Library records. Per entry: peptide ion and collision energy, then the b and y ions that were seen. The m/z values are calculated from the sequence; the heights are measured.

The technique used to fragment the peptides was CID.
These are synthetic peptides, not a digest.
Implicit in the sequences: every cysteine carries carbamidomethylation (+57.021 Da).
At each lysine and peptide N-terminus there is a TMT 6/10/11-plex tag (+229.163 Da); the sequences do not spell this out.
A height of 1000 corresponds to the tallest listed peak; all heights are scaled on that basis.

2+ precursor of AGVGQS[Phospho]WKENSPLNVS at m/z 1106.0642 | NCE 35
1910.921(10) [y15];
1754.831(40) [y13];
1682.830(20) [b11];
1595.798(30) [b10];
1569.751(20) [y11];
1481.755(50) [b9];
1402.753(140) [y10];
1352.713(60) [b8];
1216.673(60) [y9];
1053.543(1000) [b15 2+];
1004.009(320) [b14 2+];
995.455(160) [b7];
955.964(130) [y15 2+];
946.987(180) [b13 2+];
927.453(10) [y14 2+];
890.445(30) [b12 2+];
859.416(20) [y8];
841.919(110) [b11 2+];
798.403(100) [b10 2+];
741.381(20) [b9 2+];
730.373(30) [y7];
676.860(10) [b8 2+];
642.377(60) [b5];
616.330(30) [y6];
529.298(70) [y5];
514.319(40) [b4];
457.297(50) [b3];
358.229(30) [b2]

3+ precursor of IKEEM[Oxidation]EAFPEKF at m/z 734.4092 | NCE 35
967.545(143) [y6];
929.987(71) [y11 2+];
896.508(286) [y5];
749.440(1000) [y4];
726.894(143) [b8 2+];
622.315(500) [y8 2+];
375.223(71) [y4 2+]

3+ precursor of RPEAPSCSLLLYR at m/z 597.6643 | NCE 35
1405.714(20) [y12];
1340.719(10) [b10];
1227.635(20) [b9];
1179.619(70) [y10];
1114.551(20) [b8];
1108.582(130) [y9];
1011.529(80) [y8];
924.497(110) [y7];
867.489(10) [b6];
808.937(120) [b12 2+];
764.466(200) [y6];
727.405(620) [b11 2+];
703.361(20) [y12 2+];
683.404(70) [b4];
677.434(150) [y5];
670.863(1000) [b10 2+];
614.321(530) [b9 2+];
612.367(50) [b3];
590.313(10) [y10 2+];
564.350(290) [y4];
557.779(260) [b8 2+];
554.795(170) [y9 2+];
514.263(130) [b7 2+];
506.268(10) [y8 2+];
483.324(10) [b2];
462.752(20) [y7 2+];
451.266(150) [y3];
434.248(100) [b6 2+];
390.732(50) [b5 2+];
386.271(40) [b1];
382.737(40) [y6 2+];
342.206(120) [b4 2+];
339.221(10) [y5 2+];
338.182(80) [y2];
306.687(340) [b3 2+];
242.166(20) [b2 2+];
193.639(10) [b1 2+];
175.119(50) [y1]